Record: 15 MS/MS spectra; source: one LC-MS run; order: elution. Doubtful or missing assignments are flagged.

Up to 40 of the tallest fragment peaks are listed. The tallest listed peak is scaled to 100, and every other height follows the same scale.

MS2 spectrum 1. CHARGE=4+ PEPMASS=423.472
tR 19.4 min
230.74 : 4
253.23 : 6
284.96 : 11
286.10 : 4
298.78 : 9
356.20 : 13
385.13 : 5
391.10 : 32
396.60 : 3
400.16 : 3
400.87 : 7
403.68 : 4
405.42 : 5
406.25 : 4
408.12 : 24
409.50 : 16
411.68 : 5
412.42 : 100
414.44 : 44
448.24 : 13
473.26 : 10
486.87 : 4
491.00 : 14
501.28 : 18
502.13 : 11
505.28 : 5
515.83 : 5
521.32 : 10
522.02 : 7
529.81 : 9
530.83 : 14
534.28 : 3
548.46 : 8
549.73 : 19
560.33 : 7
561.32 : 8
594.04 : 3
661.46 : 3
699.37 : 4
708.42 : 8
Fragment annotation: nothing assigned
Leading candidate: no peptide assigned

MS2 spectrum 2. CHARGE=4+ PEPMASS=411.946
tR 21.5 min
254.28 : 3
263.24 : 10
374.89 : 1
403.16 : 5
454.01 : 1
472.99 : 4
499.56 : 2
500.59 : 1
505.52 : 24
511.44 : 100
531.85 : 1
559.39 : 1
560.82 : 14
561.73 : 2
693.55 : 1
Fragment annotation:
263.24  y(4) 2+
472.99  y(11) 3+
511.44  y(12) 3+ +N(deam)
560.82  b(9) 2+
505.52  y(12)-H2O 3+
Leading candidate: IN(deam)GC(cam)HYC(cam)VDIHKK
Posterior probability: 90%
Protein match: Alkylhydroperoxidase AhpD family protein (NWMN_2371, A0A0H3KIR5) | Species: Staphylococcus aureus

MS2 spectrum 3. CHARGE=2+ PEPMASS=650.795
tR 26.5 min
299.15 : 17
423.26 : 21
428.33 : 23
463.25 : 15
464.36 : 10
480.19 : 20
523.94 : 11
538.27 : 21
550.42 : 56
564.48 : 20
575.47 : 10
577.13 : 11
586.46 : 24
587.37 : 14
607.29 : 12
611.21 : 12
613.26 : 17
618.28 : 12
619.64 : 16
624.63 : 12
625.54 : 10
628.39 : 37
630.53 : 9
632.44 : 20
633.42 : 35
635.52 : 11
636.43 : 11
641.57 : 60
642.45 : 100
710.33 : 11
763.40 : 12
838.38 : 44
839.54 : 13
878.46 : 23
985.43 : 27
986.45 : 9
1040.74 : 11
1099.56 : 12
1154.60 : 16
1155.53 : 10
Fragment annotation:
423.26  y(3) +FEK
538.27  y(4) +D
710.33  y(5) +D(cam)
838.38  y(6) +K
985.43  y(7) +F
1099.56  y(8) +N
550.42  y(8) 2+
607.29  y(9) 2+ +N
463.25  b(4)
763.40  b(6) +KD(cam)
878.46  b(7) +D
1154.60  b(9) +FE
299.15  b(3)-NH3
641.57  parent-H2O 2+
839.54  y(6) M+1
986.45  y(7) M+1
1155.53  b(9) M+1
Leading candidate: SNNFKD(cam)DFEK
Posterior probability: 40%
Not ruled out: SNNFK(cam)DDFEK [35%]; something unlisted [25%]
The doubt is over which residue is modified.

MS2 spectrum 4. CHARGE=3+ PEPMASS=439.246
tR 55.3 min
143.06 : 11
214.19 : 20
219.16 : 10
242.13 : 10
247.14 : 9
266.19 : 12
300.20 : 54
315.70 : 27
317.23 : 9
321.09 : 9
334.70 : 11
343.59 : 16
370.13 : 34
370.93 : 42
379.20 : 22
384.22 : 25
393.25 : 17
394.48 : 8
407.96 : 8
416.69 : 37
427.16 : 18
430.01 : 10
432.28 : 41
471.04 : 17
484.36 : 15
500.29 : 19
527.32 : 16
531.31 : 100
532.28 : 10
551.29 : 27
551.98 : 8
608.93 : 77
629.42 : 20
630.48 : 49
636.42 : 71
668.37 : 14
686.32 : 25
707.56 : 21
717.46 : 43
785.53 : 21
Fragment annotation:
317.23  y(3) +AVK
432.28  y(4) +D
531.31  y(5) +V
266.19  y(5) 2+
630.48  y(6) +V
315.70  y(6) 2+
717.46  y(7) +S
416.69  y(8) 2+ +N(deam)
551.29  y(10) 2+ +RL
608.93  y(11) 2+ +D
484.36  b(4)
686.32  b(6) +N(deam)S
343.59  b(6) 2+
785.53  b(7) +V
393.25  b(7) 2+
500.29  b(9) 2+ +VD
668.37  b(6)-H2O
334.70  b(6)-H2O 2+
384.22  b(7)-H2O 2+
300.20  b(5) 2+ or y(3)-NH3
532.28  y(5) M+1
Leading candidate: VDRLN(deam)SVVDAVK
Posterior probability: 98%
Protein match: UPF0478 protein SAV1739 (SAV1739, Q99TC5) | Species: Staphylococcus aureus

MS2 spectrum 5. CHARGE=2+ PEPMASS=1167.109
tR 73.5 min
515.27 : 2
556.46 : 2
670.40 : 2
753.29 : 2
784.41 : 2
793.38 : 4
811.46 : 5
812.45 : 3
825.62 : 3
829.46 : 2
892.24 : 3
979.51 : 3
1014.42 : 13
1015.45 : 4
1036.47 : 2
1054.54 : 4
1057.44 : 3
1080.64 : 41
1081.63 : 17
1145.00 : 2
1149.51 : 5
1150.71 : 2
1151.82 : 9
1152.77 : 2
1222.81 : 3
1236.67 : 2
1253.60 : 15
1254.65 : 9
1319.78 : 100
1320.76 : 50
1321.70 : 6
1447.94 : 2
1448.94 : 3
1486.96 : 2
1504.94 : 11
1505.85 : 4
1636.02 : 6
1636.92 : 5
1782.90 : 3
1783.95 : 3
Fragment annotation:
556.46  y(6)
825.62  y(9) +GVI
1080.64  y(12) +PGT
1151.82  y(13) +A
1222.81  y(14) +A
1319.78  y(15) +P
1504.94  y(16) +K(cam)
1636.02  y(17) +M
1782.90  y(18) +F
892.24  y(18) 2+
1057.44  y(22) 2+
829.46  b(8)
1014.42  b(9) +K(cam)
1253.60  b(12) +PAA
1486.96  y(16)-H2O
811.46  b(8)-H2O
1236.67  b(12)-NH3
670.40  a(7)
812.45  b(8)-H2O M+1
1015.45  b(9) M+1
1081.63  y(12) M+1
1152.77  y(13) M+1
1254.65  b(12) M+1
1320.76  y(15) M+1
1505.85  y(16) M+1
1783.95  y(18) M+1
Leading candidate: YGSGSVFMK(cam)PAAPGTGVIAGGPVR
Posterior probability: 40%
Not ruled out: something unlisted [60%]

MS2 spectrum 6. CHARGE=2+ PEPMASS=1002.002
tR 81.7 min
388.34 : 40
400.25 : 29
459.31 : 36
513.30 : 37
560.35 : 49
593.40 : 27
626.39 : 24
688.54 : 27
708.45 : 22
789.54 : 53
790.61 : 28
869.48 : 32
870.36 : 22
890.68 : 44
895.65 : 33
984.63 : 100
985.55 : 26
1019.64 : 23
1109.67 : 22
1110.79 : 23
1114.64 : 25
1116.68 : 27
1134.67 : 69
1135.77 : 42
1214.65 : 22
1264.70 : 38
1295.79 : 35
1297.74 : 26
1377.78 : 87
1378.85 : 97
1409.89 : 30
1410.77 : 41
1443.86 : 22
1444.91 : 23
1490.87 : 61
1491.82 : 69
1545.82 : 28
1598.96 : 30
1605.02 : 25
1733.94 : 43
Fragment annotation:
388.34  y(3) +LQK
459.31  y(4) +A
560.35  y(5) +T
688.54  y(6) +Q
789.54  y(7) +T
890.68  y(8) +T
1019.64  y(9) +E
1134.67  y(10) +D
1377.78  y(12) +NE
1490.87  y(13) +L
400.25  b(3) +(cam)-NVE
513.30  b(4) +I
626.39  b(5) +L
869.48  b(7) +NE
984.63  b(8) +D
1214.65  b(10) +ET
1443.86  b(12) +TQ
1116.68  y(10)-H2O
1297.74  b(11)-H2O
1598.96  b(14)-NH3
790.61  y(7) M+1
870.36  b(7) M+1
985.55  b(8) M+1
1135.77  y(10) M+1
1444.91  b(12) M+1
1491.82  y(13) M+1
Leading candidate: (cam)-NVEILNEDETTQTALQK
Posterior probability: 70%
Not ruled out: something unlisted [30%]

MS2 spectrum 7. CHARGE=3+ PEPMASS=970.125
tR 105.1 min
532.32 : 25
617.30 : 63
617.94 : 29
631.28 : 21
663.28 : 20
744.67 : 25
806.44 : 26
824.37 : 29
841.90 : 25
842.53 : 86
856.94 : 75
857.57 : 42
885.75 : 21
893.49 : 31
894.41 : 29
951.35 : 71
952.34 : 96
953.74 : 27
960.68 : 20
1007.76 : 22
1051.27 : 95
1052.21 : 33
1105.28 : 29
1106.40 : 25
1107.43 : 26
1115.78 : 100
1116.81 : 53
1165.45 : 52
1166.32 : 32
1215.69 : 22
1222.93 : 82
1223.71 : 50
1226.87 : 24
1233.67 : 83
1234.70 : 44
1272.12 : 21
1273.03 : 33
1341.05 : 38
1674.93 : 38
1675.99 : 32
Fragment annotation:
631.28  y(10) 2+
951.35  y(16) 2+
1007.76  y(17) 2+ +I
1051.27  y(18) 2+ +S
1115.78  y(19) 2+ +E
1165.45  y(20) 2+ +V
1222.93  y(21) 2+ +D
1273.03  y(22) 2+ +V
806.44  b(7)
893.49  b(8) +S
824.37  b(15) 2+
744.67  y(19) 3+ or y(12) 2+
1107.43  y(19)-H2O 2+ or y(19)-NH3 2+
Leading candidate: YAEVDVESIDNLAN(deam)LRDVC(cam)MSEHVK via the M+1 peak
Posterior probability: 45%
Not ruled out: YAEVDVESIDN(deam)LANLRDVC(cam)MSEHVK via the M+1 peak [35%]; YAEVDVESIDNLANLRDVC(cam)MSEHVK via the M+2 peak [10%]
The extra dalton could be deamidation or an isotope peak.
Protein match: Putative ABC transporter ATP-binding protein SAV2684 (SAV2684, Q99QV7) | Species: Staphylococcus aureus

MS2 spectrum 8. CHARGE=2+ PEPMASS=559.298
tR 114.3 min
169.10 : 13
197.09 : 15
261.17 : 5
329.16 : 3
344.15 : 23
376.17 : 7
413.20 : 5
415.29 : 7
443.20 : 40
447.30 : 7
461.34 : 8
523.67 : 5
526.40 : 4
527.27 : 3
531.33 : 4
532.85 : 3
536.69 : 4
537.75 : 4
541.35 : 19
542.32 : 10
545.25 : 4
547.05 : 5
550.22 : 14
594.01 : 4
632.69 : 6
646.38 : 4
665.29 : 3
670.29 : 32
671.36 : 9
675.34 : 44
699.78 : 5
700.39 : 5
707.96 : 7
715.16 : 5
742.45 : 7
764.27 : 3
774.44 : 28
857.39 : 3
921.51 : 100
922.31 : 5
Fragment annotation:
261.17  y(2) +NK
376.17  y(3) +D
447.30  y(4) +A
675.34  y(6) +LD
774.44  y(7) +V
921.51  y(8) +F
461.34  y(8) 2+
197.09  b(2) +(+26)-AV
344.15  b(3) +F
443.20  b(4) +V
742.45  b(7) +LDA
857.39  b(8) +D
545.25  y(5)-NH3
169.10  a(2)
415.29  a(4)
550.22  parent-H2O 2+
922.31  y(8) M+1
Leading candidate: (+26)-AVFVLDADNK
Posterior probability: 80%
Not ruled out: something unlisted [20%]

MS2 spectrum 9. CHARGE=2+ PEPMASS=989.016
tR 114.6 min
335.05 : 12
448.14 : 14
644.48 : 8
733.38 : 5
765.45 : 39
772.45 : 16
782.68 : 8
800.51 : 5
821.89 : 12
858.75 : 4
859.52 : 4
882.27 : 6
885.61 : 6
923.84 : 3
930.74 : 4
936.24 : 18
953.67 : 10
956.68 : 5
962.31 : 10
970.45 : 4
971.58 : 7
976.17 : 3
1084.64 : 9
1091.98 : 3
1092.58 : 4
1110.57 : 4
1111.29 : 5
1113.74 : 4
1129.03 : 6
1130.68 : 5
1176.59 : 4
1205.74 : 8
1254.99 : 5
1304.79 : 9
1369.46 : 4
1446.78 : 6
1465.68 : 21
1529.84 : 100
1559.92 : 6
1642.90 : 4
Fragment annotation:
644.48  y(5)
772.45  y(6) +Q
885.61  y(7) +I
956.68  y(8) +A
1084.64  y(9) +Q
1304.79  y(11) +GY
1529.84  y(13) +PQ
765.45  y(13) 2+
1642.90  y(14) +I
821.89  y(14) 2+
335.05  b(2) +(cam)-YN
448.14  b(3) +I
1092.58  b(9)
1205.74  b(10) +I
1446.78  b(12) +QL
1559.92  b(13) +L
Leading candidate: (cam)-YNIPQGYQAIQLLQDR
Posterior probability: 70%
Not ruled out: something unlisted [30%]

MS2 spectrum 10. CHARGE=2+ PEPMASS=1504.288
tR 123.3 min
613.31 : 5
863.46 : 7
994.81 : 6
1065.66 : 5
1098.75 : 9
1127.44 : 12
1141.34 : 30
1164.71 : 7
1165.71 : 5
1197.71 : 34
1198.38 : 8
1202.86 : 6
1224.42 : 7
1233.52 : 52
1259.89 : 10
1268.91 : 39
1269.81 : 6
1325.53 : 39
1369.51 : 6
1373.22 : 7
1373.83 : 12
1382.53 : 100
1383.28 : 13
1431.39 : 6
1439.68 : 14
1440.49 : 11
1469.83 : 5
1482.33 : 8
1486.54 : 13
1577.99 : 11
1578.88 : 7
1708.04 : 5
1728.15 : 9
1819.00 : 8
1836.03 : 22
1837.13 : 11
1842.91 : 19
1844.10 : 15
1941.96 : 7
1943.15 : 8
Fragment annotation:
613.31  y(6)
863.46  y(8) +HI
994.81  y(9) +M
1065.66  y(10) +A
1164.71  y(11) +V
1577.99  y(15)
1836.03  y(17) +EE
1098.75  y(21) 2+
1369.51  y(26) 2+
1728.15  b(17)
1842.91  b(18) +D
1941.96  b(19) +V
1141.34  b(22) 2+ +AMH
1197.71  b(23) 2+ +I
1233.52  b(24) 2+ +A
1268.91  b(25) 2+ +A
1325.53  b(26) 2+ +I
1382.53  b(27) 2+ +N
1819.00  y(17)-NH3
1259.89  b(25)-H2O 2+
1165.71  y(11) M+1
1578.88  y(15) M+1
1837.13  y(17) M+1
1844.10  b(18) M+1
1943.15  b(19) M+1
Leading candidate: IGVLTVVEGSTDEEAARDVAMHIAAINPK via the M+1 peak
Posterior probability: 99%
Protein match: Elongation factor Ts (tsf, A6QGF7) | Species: Staphylococcus aureus

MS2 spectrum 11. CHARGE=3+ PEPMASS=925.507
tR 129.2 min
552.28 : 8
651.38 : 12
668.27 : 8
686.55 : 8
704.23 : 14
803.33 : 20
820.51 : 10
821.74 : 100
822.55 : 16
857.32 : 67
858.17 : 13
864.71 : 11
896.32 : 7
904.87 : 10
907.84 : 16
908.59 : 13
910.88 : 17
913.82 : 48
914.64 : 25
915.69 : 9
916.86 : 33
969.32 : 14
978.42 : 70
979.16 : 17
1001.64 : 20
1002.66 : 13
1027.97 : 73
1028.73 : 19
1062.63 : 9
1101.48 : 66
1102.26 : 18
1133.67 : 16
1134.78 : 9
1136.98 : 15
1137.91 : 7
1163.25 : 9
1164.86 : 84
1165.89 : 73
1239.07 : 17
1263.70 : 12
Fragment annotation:
821.74  y(15) 2+
857.32  y(16) 2+ +A
913.82  y(17) 2+ +I
978.42  y(18) 2+ +E
1027.97  y(19) 2+ +V
1101.48  y(20) 2+ +F
1136.98  y(21) 2+ +A
1164.86  y(22) 2+ +G
1239.07  y(23) 2+ +F
820.51  b(8)
1062.63  b(10) +EI
1133.67  b(11) +A
803.33  b(8)-NH3
1134.78  b(11) M+1
Leading candidate: LANFGAFVEIAPGVQGLVH(cam)ISEIAHK
Posterior probability: 15%
Not ruled out: LANFGAFVEIAPGVQGLVHISEIAH(cam)K [15%]; something unlisted [70%]
The doubt is over which residue is modified.

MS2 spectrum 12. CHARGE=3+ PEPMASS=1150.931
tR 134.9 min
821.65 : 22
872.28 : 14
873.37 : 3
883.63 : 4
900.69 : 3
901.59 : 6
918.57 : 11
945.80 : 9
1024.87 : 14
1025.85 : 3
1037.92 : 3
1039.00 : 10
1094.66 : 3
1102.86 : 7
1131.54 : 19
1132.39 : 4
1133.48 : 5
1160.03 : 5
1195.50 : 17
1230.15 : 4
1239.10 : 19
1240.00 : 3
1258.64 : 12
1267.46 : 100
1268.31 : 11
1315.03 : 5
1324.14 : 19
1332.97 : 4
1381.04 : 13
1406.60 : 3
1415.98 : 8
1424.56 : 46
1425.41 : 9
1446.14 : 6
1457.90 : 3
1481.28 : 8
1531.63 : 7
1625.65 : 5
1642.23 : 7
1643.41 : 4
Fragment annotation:
1024.87  y(10)
1332.97  y(12) +NH(cam)
1446.14  y(13) +I
1642.23  y(15) +PV
821.65  y(15) 2+
872.28  y(16) 2+ +T
945.80  y(17) 2+ +F
1039.00  y(18) 2+ +W
1131.54  y(20) 2+ +GQ
1160.03  y(21) 2+ +G
1195.50  y(22) 2+ +A
1239.10  y(23) 2+ +S
1267.46  y(24) 2+ +G
1324.14  y(25) 2+ +I
1381.04  y(26) 2+ +N
1424.56  y(27) 2+ +S
1481.28  y(28) 2+ +I
1531.63  y(29) 2+ +T
918.57  b(9)
1258.64  y(24)-H2O 2+
900.69  b(9)-H2O
901.59  b(9)-NH3
1025.85  y(10) M+1
1643.41  y(15) M+1
Leading candidate: GATC(cam)TISNIGSAGGQWFTPVINH(cam)PEVAILGIGR
Posterior probability: 65%
Not ruled out: GATC(cam)TISNIGSAGGQWFTPVINHPE(cam)VAILGIGR [5%]; something unlisted [30%]
The doubt is over which residue is modified.

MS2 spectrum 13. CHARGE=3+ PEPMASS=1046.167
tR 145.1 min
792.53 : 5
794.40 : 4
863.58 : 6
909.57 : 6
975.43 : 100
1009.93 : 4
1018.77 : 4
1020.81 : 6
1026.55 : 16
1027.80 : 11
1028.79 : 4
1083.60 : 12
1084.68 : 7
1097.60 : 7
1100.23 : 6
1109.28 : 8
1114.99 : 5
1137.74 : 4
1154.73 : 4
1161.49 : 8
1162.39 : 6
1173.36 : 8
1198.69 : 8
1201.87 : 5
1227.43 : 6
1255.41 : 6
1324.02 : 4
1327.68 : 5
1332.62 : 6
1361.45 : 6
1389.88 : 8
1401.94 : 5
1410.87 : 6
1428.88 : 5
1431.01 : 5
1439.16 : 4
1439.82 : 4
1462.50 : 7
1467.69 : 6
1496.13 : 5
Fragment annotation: nothing assigned
Leading candidate: not identified

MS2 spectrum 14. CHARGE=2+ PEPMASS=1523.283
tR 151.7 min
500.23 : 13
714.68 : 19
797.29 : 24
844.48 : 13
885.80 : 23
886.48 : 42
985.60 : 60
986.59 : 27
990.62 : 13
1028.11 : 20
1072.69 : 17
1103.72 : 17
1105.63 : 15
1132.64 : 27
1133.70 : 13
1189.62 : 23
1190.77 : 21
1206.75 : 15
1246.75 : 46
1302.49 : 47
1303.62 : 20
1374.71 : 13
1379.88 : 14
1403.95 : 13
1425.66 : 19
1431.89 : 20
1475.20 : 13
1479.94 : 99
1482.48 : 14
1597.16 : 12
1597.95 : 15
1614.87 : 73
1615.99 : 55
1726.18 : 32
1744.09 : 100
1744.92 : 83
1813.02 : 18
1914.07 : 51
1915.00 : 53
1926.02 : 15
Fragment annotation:
714.68  y(6)
990.62  y(8) +FE
1103.72  y(9) +L
1403.95  y(12) +NSV
1614.87  y(14) +PN
1744.09  y(15) +E
1914.07  y(17) +GI
500.23  b(5)
886.48  b(9)
985.60  b(10) +V
1132.64  b(11) +F
1189.62  b(12) +G
1431.89  b(14) +IE
1597.95  y(14)-NH3
1926.02  b(19)-NH3
986.59  b(10) M+1
1133.70  b(11) M+1
1190.77  b(12) M+1
1615.99  y(14) M+1
1744.92  y(15) M+1
1915.00  y(17) M+1
Leading candidate: (+26)-SGSIELSDAVFGIEPNNSVLFEAINLQR
Posterior probability: 40%
Not ruled out: something unlisted [60%]

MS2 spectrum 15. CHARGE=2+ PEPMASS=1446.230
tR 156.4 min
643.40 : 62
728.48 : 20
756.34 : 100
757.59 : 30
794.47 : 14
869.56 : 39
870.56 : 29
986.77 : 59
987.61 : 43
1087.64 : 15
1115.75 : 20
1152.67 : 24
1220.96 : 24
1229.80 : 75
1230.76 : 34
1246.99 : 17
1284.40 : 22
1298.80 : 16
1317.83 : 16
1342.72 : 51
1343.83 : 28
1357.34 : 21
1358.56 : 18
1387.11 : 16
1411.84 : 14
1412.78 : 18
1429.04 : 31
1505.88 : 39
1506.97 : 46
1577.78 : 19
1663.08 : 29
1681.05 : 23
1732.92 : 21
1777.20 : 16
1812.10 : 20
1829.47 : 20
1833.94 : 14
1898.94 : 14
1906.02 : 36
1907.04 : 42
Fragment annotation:
986.77  y(8)
1115.75  y(9) +E
1229.80  y(10) +N
1342.72  y(11) +I
1505.88  y(12) +Y
1246.99  y(21) 2+
643.40  b(5)
756.34  b(6) +I
869.56  b(7) +I
1663.08  b(14)
1777.20  b(15) +N
1906.02  b(16) +E
1298.80  b(11)-NH3
728.48  a(6)
987.61  y(8) M+1
1230.76  y(10) M+1
1343.83  y(11) M+1
1907.04  b(16) M+1
Leading candidate: (+26)-IIFNEIIPDSFAYINEPTQENLER
Posterior probability: 40%
Not ruled out: something unlisted [60%]

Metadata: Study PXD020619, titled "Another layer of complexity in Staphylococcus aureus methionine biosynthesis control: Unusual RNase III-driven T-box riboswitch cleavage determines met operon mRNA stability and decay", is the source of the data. Sample origin: Staphylococcus aureus subsp. aureus str. Newman. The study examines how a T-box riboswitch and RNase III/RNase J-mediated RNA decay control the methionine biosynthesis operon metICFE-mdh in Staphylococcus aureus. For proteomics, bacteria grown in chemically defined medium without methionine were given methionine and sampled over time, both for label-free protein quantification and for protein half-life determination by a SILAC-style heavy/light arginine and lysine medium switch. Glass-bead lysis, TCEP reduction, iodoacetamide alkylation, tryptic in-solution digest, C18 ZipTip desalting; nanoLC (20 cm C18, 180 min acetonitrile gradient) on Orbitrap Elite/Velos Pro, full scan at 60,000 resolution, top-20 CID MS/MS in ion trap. Conditions of this sample: strain: Newman; material: cells; medium: chemically defined medium without methionine; treatment: methionine addition after methionine deprivation; dose: 10 mM methionine; time: 240 min after methionine addition; method: Orbitrap Elite, label-free. The proteins underwent trypsin digestion. Peptide fragmentation: CID. Low-resolution MS/MS; allow 0.5 m/z on fragment masses.